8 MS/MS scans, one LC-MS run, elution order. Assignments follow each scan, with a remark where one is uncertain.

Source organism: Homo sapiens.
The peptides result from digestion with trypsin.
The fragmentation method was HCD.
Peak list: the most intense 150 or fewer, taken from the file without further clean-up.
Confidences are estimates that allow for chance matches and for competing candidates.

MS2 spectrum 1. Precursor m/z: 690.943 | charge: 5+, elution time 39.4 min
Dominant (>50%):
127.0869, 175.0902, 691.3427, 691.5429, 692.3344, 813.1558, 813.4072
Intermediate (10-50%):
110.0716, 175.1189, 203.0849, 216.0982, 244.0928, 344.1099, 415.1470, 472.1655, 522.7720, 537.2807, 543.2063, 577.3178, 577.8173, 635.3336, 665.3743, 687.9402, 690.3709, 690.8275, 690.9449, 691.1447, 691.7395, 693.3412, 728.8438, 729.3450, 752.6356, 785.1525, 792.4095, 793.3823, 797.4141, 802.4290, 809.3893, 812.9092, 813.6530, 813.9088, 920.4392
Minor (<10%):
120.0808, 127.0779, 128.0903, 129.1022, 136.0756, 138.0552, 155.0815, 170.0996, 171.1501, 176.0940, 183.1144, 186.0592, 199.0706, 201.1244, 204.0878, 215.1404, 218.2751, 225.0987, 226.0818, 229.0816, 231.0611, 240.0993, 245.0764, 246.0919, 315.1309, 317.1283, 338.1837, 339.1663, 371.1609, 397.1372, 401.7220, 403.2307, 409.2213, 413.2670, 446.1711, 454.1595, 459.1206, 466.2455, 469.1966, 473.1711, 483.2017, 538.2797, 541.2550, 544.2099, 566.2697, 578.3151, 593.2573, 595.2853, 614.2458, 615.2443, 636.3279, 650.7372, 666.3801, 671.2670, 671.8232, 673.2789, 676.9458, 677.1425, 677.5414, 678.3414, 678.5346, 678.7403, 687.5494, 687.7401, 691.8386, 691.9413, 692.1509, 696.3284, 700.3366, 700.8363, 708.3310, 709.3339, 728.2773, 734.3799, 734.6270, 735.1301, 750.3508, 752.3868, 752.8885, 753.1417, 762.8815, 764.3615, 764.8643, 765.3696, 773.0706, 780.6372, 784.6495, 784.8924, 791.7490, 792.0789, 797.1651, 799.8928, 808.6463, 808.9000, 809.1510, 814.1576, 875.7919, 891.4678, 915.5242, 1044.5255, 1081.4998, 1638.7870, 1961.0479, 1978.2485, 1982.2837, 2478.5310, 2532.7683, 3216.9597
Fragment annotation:
ion	m/z
y1	175.1189
y2	338.1837
y3	409.2213
y4	537.2807
y5	665.3743
y6	802.4290
y6++	401.7220
y7	915.5242
y9++	577.3178
y19+++	791.7490
b2	203.0849
b3	317.1283
b4	446.1711
b9++	483.2017
b28++	1638.7870
a2	175.0902
parent^5	690.9449
int(NEA)	315.1309
H immonium	110.0716
F immonium	120.0808
Y immonium	136.0756
a2 isotope	176.0940
b2 isotope	204.0878
y4 isotope	538.2797
y9++ isotope	577.8173
y9++ 2nd isotope	578.3151
y5 isotope	666.3801
parent^5 isotope	691.1447
parent^5 2nd isotope	691.3427
parent^5 3rd isotope	691.5429
y19+++ isotope	792.0789
y19+++ 2nd isotope	792.4095
Best candidate: AMNEASHSHLGM[Oxidation]LVFREEIETHLHKQAYR (confidence 90%)
Chemical formula: C149H232N46O45S2 | Explained intensity: 29% | Organism: Homo sapiens | Measured neutral mass: 3449.679 Da

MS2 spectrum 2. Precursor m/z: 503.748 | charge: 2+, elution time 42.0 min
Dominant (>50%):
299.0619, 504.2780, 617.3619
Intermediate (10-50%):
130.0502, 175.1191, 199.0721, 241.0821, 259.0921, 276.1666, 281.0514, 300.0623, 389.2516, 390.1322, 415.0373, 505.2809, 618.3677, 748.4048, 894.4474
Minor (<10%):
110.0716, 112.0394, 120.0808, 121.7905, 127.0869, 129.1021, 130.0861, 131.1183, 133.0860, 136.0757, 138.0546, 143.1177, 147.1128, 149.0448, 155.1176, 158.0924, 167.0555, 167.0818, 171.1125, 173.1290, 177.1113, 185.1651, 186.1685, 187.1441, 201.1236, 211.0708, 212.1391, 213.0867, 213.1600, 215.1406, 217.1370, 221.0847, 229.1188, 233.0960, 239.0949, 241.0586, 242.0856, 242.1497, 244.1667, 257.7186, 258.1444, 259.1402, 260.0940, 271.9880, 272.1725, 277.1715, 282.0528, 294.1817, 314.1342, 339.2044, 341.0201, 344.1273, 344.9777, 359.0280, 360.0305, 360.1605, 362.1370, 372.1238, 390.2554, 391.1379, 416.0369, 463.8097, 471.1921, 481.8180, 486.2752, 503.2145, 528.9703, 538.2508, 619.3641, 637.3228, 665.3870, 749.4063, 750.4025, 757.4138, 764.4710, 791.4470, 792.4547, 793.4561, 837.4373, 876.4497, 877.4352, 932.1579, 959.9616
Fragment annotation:
ion	m/z
y1	175.1191
y2	276.1666
y3	389.2516
y5	617.3619
y6	748.4048
y7	877.4352
b1	130.0502
b2	259.0921
b3	390.1322
y1-NH3	158.0924
y2-NH3	259.1402
b2-H2O	241.0821
b3-H2O	372.1238
a3	362.1370
int(IT-CO)	187.1441
int(ID-CO)	201.1236
int(IT)	215.1406
int(ID)	229.1188
int(MID)	360.1605
b2-H2O isotope	242.0856
b2 isotope	260.0940
y2 isotope	277.1715
y3 isotope	390.2554
b3 isotope	391.1379
y5 isotope	618.3677
y6 isotope	749.4063
Best candidate: [Acetyl]-SEMIDITR (confidence 99%)
Chemical formula: C41H71N11O16S | Explained intensity: 42% | Organism: Homo sapiens | Measured neutral mass: 1005.481 Da

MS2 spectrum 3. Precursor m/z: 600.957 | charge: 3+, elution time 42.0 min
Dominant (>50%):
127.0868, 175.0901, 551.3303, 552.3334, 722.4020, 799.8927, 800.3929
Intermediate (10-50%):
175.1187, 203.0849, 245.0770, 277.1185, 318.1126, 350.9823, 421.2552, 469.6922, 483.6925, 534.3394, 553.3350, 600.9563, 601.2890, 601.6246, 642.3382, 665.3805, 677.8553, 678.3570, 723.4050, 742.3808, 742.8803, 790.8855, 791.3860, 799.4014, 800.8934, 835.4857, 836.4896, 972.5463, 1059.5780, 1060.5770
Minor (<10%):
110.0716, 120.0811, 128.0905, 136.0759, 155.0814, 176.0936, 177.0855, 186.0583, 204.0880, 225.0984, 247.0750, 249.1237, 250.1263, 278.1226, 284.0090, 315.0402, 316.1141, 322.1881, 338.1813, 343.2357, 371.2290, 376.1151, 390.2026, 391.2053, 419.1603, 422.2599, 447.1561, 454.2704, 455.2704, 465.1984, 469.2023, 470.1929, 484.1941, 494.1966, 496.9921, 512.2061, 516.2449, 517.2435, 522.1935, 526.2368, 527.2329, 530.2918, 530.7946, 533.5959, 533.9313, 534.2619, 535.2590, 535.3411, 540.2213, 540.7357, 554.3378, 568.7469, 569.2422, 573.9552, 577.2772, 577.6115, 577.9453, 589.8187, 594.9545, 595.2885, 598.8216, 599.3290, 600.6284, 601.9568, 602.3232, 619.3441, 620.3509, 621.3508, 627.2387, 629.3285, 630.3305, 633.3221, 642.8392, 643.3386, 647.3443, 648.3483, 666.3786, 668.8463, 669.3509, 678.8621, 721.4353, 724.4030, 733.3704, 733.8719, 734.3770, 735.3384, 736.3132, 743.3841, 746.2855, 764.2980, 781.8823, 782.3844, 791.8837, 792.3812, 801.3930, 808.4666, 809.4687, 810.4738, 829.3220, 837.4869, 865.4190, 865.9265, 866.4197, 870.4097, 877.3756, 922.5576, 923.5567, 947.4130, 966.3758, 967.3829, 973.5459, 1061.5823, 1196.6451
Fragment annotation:
ion	m/z
y1	175.1187
y2	322.1881
y3	421.2552
y4	534.3394
y5	665.3805
y6	722.4020
y7	835.4857
y8	972.5463
y9	1059.5780
y9++	530.2918
y10	1196.6451
y10++	598.8216
y11++	642.3382
y12++	677.8553
y13++	742.3808
y14++	799.8927
y14+++	533.5959
y15++	865.4190
y15+++	577.2772
b2	203.0849
b3	318.1126
b4	447.1561
b8	829.3220
b9	966.3758
b9++	483.6925
b11++	568.7469
y5-NH3	648.3483
y10-H2O++	589.8187
y12-H2O++	668.8463
y12-NH3++	669.3509
y13-H2O++	733.3704
y14-H2O++	790.8855
a2	175.0901
a4	419.1603
parent-H2O+++	594.9545
parent+++	600.9563
int(SH)	225.0984
int(N[Deamidated]E)	245.0770
int(MN[Deamidated])	247.0750
int(N[Deamidated]EA)	316.1141
int(SHL)	338.1813
int(MN[Deamidated]E)	376.1151
H immonium	110.0716
F immonium	120.0811
a2 isotope	176.0936
b2 isotope	204.0880
y3 isotope	422.2599
b9++ isotope	484.1941
y9++ isotope	530.7946
y14+++ isotope	533.9313
y14+++ 2nd isotope	534.2619
y4 isotope	535.3411
y15+++ isotope	577.6115
y15+++ 2nd isotope	577.9453
parent-H2O+++ isotope	595.2885
y10++ isotope	599.3290
parent+++ isotope	601.2890
parent+++ 2nd isotope	601.6246
parent+++ 3rd isotope	601.9568
y11++ isotope	642.8392
y11++ 2nd isotope	643.3386
y5 isotope	666.3786
y12++ isotope	678.3570
y12++ 2nd isotope	678.8621
y6 isotope	723.4050
y6 2nd isotope	724.4030
y13-H2O++ isotope	733.8719
y13-H2O++ 2nd isotope	734.3770
y13++ isotope	742.8803
y13++ 2nd isotope	743.3841
y14-H2O++ isotope	791.3860
y14-H2O++ 2nd isotope	791.8837
y14-H2O++ 3rd isotope	792.3812
y14++ isotope	800.3929
y14++ 2nd isotope	800.8934
y14++ 3rd isotope	801.3930
y7 isotope	836.4896
y7 2nd isotope	837.4869
y15++ isotope	865.9265
b9 isotope	967.3829
y8 isotope	973.5459
y9 isotope	1060.5770
y9 2nd isotope	1061.5823
Best candidate: AMN[Deamidated]EASHSHLGMLVFR (confidence 99%)
Chemical formula: C77H121N23O23S2 | Explained intensity: 68% | Organism: Homo sapiens | Measured neutral mass: 1799.849 Da

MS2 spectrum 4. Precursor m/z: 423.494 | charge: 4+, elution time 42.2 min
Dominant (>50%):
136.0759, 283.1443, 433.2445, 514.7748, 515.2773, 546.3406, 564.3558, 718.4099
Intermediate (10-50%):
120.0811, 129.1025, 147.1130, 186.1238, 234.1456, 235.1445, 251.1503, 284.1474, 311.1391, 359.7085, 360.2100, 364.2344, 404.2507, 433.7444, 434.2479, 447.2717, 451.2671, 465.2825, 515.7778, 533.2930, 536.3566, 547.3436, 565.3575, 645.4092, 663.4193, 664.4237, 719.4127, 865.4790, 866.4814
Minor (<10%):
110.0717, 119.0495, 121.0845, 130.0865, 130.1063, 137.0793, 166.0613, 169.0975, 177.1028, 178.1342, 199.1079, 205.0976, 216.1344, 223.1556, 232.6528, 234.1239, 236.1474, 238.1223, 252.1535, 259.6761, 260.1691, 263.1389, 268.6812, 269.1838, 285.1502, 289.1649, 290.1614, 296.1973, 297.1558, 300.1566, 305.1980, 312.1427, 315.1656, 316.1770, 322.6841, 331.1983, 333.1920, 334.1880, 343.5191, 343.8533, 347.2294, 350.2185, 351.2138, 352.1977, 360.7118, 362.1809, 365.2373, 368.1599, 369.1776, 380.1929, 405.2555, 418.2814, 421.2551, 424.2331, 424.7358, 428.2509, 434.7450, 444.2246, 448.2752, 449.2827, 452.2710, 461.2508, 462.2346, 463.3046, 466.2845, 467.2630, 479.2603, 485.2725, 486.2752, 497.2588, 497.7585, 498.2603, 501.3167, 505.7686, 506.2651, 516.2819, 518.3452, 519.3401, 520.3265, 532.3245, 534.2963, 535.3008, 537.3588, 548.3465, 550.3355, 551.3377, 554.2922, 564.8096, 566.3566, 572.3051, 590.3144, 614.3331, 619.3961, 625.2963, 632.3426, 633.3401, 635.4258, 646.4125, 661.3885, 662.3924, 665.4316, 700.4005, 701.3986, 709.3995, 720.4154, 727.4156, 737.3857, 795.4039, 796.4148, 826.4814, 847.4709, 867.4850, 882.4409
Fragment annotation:
ion	m/z
y1	147.1130
y2	234.1456
y3	347.2294
y4	404.2507
y5	533.2930
y6	661.3885
y6++	331.1983
y7	718.4099
y7++	359.7085
y8	865.4790
y8++	433.2445
y8+++	289.1649
y9++	514.7748
y9+++	343.5191
b2	251.1503
b3	364.2344
b4	465.2825
b5	564.3558
b6	663.4193
b7	826.4814
y1-H2O	129.1025
y1-NH3	130.0865
y2-H2O	216.1344
y6-NH3++	322.6841
y7-H2O	700.4005
y8-H2O	847.4709
y9-H2O++	505.7686
y9-NH3++	506.2651
b4-H2O	447.2717
b5-H2O	546.3406
b6-H2O	645.4092
a2	223.1556
a5	536.3566
a6	635.4258
int(FG-CO)	177.1028
int(GK)	186.1238
int(FG)	205.0976
int(VY-CO)	235.1445
int(VY)	263.1389
int(YF-CO)	283.1443
int(GKE-H2O)	297.1558
int(EGL)	300.1566
int(YF)	311.1391
int(GKE)	315.1656
int(FGK)	333.1920
int(HLT-H2O)	334.1880
int(HLT)	352.1977
int(YFG)	368.1599
int(KEGL)	428.2509
int(HLTV)	451.2671
int(FGKE)	462.2346
H immonium	110.0717
F immonium	120.0811
Y immonium	136.0759
F immonium isotope	121.0845
y1-H2O isotope	130.1063
Y immonium isotope	137.0793
int(VY-CO) isotope	236.1474
b2 isotope	252.1535
int(YF-CO) isotope	284.1474
int(YF-CO) 2nd isotope	285.1502
int(YF) isotope	312.1427
y9+++ isotope	343.8533
y7++ isotope	360.2100
y7++ 2nd isotope	360.7118
b3 isotope	365.2373
y4 isotope	405.2555
y8++ isotope	433.7444
y8++ 2nd isotope	434.2479
b4-H2O isotope	448.2752
b4-H2O 2nd isotope	449.2827
int(HLTV) isotope	452.2710
b4 isotope	466.2845
y9++ isotope	515.2773
y9++ 2nd isotope	515.7778
y9++ 3rd isotope	516.2819
y5 isotope	534.2963
y5 2nd isotope	535.3008
a5 isotope	537.3588
b5-H2O isotope	547.3436
b5-H2O 2nd isotope	548.3465
b5 isotope	565.3575
b5 2nd isotope	566.3566
b6-H2O isotope	646.4125
y6 isotope	662.3924
b6 isotope	664.4237
b6 2nd isotope	665.4316
y7-H2O isotope	701.3986
y7 isotope	719.4127
y7 2nd isotope	720.4154
y8 isotope	866.4814
y8 2nd isotope	867.4850
Best candidate: IHLTVVYFGKEGLSK (confidence 99%)
Chemical formula: C80H127N19O21 | Explained intensity: 89% | Organism: Homo sapiens | Measured neutral mass: 1689.947 Da

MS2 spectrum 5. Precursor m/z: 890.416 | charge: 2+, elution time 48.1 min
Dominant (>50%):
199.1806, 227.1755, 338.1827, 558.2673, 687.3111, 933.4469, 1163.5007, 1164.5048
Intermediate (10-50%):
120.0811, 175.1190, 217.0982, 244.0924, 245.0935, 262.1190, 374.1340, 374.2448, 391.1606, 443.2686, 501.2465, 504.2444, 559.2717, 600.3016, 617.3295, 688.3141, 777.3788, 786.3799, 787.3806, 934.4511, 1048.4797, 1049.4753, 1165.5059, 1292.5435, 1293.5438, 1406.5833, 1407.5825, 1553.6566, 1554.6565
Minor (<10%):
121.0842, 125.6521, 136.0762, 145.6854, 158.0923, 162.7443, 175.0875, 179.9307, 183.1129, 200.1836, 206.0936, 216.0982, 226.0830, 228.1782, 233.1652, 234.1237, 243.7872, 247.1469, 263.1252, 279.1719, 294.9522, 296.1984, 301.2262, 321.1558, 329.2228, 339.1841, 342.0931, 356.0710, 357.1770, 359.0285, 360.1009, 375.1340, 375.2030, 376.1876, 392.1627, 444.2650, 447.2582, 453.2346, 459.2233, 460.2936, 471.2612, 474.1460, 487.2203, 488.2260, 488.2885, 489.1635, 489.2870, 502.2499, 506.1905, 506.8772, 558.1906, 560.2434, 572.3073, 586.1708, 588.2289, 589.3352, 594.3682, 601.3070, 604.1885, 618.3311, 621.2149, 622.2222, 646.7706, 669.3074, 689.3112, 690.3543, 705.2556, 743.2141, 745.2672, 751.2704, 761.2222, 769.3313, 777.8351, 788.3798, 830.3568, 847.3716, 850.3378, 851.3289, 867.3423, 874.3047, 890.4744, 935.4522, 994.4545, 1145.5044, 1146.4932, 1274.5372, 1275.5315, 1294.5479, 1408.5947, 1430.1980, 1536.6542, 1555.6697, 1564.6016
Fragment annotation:
ion	m/z
y1	175.1190
y2	338.1827
y3	501.2465
y4	558.2673
y5	687.3111
y6	786.3799
y7	933.4469
y8	1048.4797
y9	1163.5007
y10	1292.5435
y10++	646.7706
y11	1406.5833
y12	1553.6566
b2	227.1755
b3	374.2448
b4	488.2885
b5	617.3295
b8	994.4545
y1-NH3	158.0923
y2-NH3	321.1558
y10-H2O	1274.5372
b4-NH3	471.2612
b5-NH3	600.3016
b7-NH3	830.3568
a2	199.1806
a4	460.2936
a5	589.3352
int(NE-CO)	216.0982
int(NE-H2O)	226.0830
int(FN-CO)	234.1237
int(NE)	244.0924
int(FN)	262.1190
int(EN[Deamidated]D-H2O)	342.0931
int(EN[Deamidated]D)	360.1009
int(IFN)	375.2030
int(FVE)	376.1876
int(FNE)	391.1606
int(NEN[Deamidated]D)	474.1460
int(IFNE)	504.2444
int(FNEN[Deamidated])	506.1905
F immonium	120.0811
Y immonium	136.0762
F immonium isotope	121.0842
a2 isotope	200.1836
b2 isotope	228.1782
int(FN) isotope	263.1252
y2 isotope	339.1841
int(FNE) isotope	392.1627
b4 isotope	489.2870
y3 isotope	502.2499
y4 isotope	559.2717
b5-NH3 isotope	601.3070
b5 isotope	618.3311
y5 isotope	688.3141
y5 2nd isotope	689.3112
y6 isotope	787.3806
y6 2nd isotope	788.3798
y7 isotope	934.4511
y7 2nd isotope	935.4522
y8 isotope	1049.4753
y9 isotope	1164.5048
y9 2nd isotope	1165.5059
y10-H2O isotope	1275.5315
y10 isotope	1293.5438
y10 2nd isotope	1294.5479
y11 isotope	1407.5825
y11 2nd isotope	1408.5947
y12 isotope	1554.6565
y12 2nd isotope	1555.6697
Best candidate: LIFNEN[Deamidated]DFVEGYYR (confidence 99%)
Chemical formula: C83H114N18O26 | Explained intensity: 84% | Organism: Homo sapiens | Measured neutral mass: 1778.817 Da

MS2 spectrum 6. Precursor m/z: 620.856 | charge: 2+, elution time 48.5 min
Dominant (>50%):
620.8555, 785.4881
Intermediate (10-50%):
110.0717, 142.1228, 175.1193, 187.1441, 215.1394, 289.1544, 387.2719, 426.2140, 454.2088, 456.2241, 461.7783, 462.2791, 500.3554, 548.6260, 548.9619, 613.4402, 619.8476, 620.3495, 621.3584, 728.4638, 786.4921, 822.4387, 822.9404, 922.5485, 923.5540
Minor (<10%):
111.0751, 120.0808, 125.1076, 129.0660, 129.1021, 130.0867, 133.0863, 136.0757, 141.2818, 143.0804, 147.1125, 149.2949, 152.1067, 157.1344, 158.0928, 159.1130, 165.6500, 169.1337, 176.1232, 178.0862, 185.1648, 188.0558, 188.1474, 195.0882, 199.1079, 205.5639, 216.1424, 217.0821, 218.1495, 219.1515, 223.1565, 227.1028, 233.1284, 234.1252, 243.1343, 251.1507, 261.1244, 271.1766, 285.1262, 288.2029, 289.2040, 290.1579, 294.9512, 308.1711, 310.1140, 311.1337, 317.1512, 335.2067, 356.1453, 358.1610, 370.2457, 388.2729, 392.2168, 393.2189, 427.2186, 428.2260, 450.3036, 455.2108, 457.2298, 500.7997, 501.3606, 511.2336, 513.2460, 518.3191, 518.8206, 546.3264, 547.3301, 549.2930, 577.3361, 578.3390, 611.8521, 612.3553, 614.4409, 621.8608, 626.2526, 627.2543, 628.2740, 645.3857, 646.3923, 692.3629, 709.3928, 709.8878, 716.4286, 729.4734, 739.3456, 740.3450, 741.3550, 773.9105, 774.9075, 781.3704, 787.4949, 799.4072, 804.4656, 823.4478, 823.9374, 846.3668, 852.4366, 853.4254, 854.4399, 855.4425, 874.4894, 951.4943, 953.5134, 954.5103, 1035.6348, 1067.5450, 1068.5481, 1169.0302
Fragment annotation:
ion	m/z
y1	175.1193
y2	288.2029
y3	387.2719
y4	500.3554
y5	613.4402
y6	728.4638
y7	785.4881
y8	922.5485
y8++	461.7783
y9	1035.6348
y9++	518.3191
b3	456.2241
b4	513.2460
b5	628.2740
b6	741.3550
b7	854.4399
b8	953.5134
y1-NH3	158.0928
y2-NH3	271.1766
y3-NH3	370.2457
a1	178.0862
a3	428.2260
parent-H2O++	611.8521
parent++	620.8555
int(HG)	195.0882
int(LH-CO)	223.1565
int(LH)	251.1507
int(LHG)	308.1711
int(HGD)	310.1140
H immonium	110.0717
Y immonium	136.0757
H immonium isotope	111.0751
y1 isotope	176.1232
y2 isotope	289.2040
y3 isotope	388.2729
b3 isotope	457.2298
y8++ isotope	462.2791
y4 isotope	501.3606
y9++ isotope	518.8206
parent-H2O++ isotope	612.3553
y5 isotope	614.4409
parent++ isotope	621.3584
parent++ 2nd isotope	621.8608
y6 isotope	729.4734
y7 isotope	786.4921
y7 2nd isotope	787.4949
b7 isotope	855.4425
y8 isotope	923.5540
b8 isotope	954.5103
Best candidate: [Acetyl]-YLHGDLIVIR (confidence 99%)
Chemical formula: C58H93N15O15 | Explained intensity: 59% | Organism: Homo sapiens | Measured neutral mass: 1239.697 Da

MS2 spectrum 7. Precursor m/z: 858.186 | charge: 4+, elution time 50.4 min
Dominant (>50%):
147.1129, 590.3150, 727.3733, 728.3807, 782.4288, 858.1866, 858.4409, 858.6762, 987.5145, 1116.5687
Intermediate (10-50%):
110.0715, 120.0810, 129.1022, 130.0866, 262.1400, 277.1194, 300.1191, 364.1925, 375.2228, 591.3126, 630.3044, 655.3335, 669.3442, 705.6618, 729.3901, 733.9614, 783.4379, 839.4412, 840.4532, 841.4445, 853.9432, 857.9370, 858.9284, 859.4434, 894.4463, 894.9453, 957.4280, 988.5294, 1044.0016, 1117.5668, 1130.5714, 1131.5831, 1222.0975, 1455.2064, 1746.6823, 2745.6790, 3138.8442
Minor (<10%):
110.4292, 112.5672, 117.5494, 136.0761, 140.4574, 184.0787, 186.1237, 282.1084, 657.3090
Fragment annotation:
ion	m/z
y1	147.1129
y2	262.1400
y3	375.2228
y5	590.3150
y6	727.3733
y6++	364.1925
y7	840.4532
y9	1116.5687
b7	669.3442
b8	782.4288
b9	839.4412
b11	1130.5714
b17++	894.4463
b20++	1044.0016
y1-H2O	129.1022
y1-NH3	130.0866
b27-NH3++	1455.2064
parent++++	857.9370
int(EF)	277.1194
int(PSD-H2O)	282.1084
int(PSD)	300.1191
int(PSDLLE)	655.3335
H immonium	110.0715
F immonium	120.0810
Y immonium	136.0761
y6 isotope	728.3807
y6 2nd isotope	729.3901
b8 isotope	783.4379
parent++++ isotope	858.1866
parent++++ 2nd isotope	858.4409
b17++ isotope	894.9453
y9 isotope	1117.5668
b11 isotope	1131.5831
Best candidate: RNVGANGIGYQSNKEQAPSDLLEFLHSQIDK picked at isotope +1 (confidence 90%)
Chemical formula: C148H234N44O50 | Explained intensity: 73% | Organism: Homo sapiens | Measured neutral mass: 3428.715 Da (M+1 peak)

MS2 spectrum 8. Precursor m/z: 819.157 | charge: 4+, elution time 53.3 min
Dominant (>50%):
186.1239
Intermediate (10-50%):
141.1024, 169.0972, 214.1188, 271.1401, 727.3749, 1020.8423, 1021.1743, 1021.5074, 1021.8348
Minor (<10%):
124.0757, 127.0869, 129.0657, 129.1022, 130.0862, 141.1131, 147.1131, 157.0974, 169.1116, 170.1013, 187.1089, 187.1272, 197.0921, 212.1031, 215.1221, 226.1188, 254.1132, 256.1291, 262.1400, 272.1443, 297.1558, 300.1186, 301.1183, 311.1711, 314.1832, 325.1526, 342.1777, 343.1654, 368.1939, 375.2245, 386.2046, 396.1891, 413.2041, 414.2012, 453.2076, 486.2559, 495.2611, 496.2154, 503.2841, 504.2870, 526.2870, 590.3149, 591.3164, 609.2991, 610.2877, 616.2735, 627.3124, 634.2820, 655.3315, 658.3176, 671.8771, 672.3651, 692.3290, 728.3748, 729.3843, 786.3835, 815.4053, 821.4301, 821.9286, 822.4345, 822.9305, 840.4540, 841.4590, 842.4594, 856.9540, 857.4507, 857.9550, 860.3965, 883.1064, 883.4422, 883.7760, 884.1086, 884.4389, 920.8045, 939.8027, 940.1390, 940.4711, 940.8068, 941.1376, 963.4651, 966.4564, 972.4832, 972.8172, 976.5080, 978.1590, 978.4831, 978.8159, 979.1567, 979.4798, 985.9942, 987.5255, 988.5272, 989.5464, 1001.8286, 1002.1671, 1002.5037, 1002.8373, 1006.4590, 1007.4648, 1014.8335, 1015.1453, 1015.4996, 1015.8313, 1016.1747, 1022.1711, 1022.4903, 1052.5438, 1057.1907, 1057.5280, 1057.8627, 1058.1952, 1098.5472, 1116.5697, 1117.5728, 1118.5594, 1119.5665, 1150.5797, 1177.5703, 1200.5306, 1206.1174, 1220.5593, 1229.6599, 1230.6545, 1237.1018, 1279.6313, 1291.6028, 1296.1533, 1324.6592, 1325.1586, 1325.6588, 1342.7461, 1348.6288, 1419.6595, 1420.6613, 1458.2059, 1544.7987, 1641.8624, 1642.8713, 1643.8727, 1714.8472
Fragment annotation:
ion	m/z
y1	147.1131
y2	262.1400
y3	375.2245
y4	503.2841
y5	590.3149
y6	727.3749
y7	840.4540
y8	987.5255
y9	1116.5697
y10	1229.6599
y11	1342.7461
y11++	671.8771
y13	1544.7987
y14	1641.8624
y14++	821.4301
y15++	856.9540
y23+++	883.1064
y24+++	920.8045
y25+++	939.8027
y26+++	978.1590
y27+++	1001.8286
y28+++	1020.8423
b2	214.1188
b3	271.1401
b4	342.1777
b7	627.3124
y1-H2O	129.1022
y1-NH3	130.0862
y4-NH3	486.2559
y26-NH3++	1458.2059
b2-NH3	197.0921
b3-NH3	254.1132
b4-NH3	325.1526
b6-H2O	496.2154
b7-H2O	609.2991
b7-NH3	610.2877
a2	186.1239
a4	314.1832
int(GA)	129.0657
int(AP-CO)	141.1024
int(VG)	157.0974
int(AP)	169.0972
int(APS)	256.1291
int(QAP)	297.1558
int(PSD)	300.1186
int(KEQ-H2O)	368.1939
int(KEQ)	386.2046
int(PSDL)	413.2041
int(PSDLL)	526.2870
int(PSDLLE)	655.3315
int(AP) isotope	170.1013
a2 isotope	187.1272
b2 isotope	215.1221
b3 isotope	272.1443
y4 isotope	504.2870
y5 isotope	591.3164
y6 isotope	728.3748
y6 2nd isotope	729.3843
y14++ isotope	821.9286
y14++ 2nd isotope	822.4345
y14++ 3rd isotope	822.9305
y7 isotope	841.4590
y7 2nd isotope	842.4594
y15++ isotope	857.4507
y15++ 2nd isotope	857.9550
y23+++ isotope	883.4422
y23+++ 2nd isotope	883.7760
y23+++ 3rd isotope	884.1086
y25+++ isotope	940.1390
y25+++ 2nd isotope	940.4711
y25+++ 3rd isotope	940.8068
y8 isotope	988.5272
y27+++ isotope	1002.1671
y27+++ 2nd isotope	1002.5037
y27+++ 3rd isotope	1002.8373
y28+++ isotope	1021.1743
y28+++ 2nd isotope	1021.5074
y28+++ 3rd isotope	1021.8348
y9 isotope	1117.5728
y10 isotope	1230.6545
y14 isotope	1642.8713
y14 2nd isotope	1643.8727
Best candidate: NVGAN[Deamidated]GIGYQSNKEQAPSDLLEFLHSQIDK (confidence 65%); or NVGANGIGYQSN[Deamidated]KEQAPSDLLEFLHSQIDK (confidence 15%); or NVGANGIGYQ[Deamidated]SNKEQAPSDLLEFLHSQIDK (confidence 10%); or NVGANGIGYQSNKEQ[Deamidated]APSDLLEFLHSQIDK (confidence 10%)
Organism: Homo sapiens | Measured neutral mass: 3272.599 Da